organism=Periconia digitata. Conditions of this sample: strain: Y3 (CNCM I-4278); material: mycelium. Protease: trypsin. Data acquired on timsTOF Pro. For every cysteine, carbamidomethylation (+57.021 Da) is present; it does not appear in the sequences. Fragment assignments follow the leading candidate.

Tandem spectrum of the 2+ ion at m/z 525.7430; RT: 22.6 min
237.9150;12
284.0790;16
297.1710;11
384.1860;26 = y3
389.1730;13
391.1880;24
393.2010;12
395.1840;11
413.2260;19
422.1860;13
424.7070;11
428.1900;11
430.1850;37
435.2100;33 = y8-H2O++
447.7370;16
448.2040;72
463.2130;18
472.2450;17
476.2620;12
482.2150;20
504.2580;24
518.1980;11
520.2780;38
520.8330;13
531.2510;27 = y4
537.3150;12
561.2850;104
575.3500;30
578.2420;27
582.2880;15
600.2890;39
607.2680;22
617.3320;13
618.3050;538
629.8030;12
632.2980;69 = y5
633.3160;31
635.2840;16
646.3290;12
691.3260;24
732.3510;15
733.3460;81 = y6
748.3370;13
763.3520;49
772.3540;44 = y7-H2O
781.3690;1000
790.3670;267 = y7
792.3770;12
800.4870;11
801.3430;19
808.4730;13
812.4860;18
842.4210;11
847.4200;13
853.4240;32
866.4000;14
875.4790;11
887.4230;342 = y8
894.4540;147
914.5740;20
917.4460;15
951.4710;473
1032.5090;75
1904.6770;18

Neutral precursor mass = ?
1049.471 Da [(m/z − 1.00728) × 2].

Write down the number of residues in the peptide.
9 residues.

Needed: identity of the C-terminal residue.
Histidine (H)

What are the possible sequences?
YPGTTFIDH
Conf.: 99%

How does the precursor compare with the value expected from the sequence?
Calc. m/z 525.7482, error -9.9 ppm.

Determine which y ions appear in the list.
y3, y4, y5, y6, y7 and y8.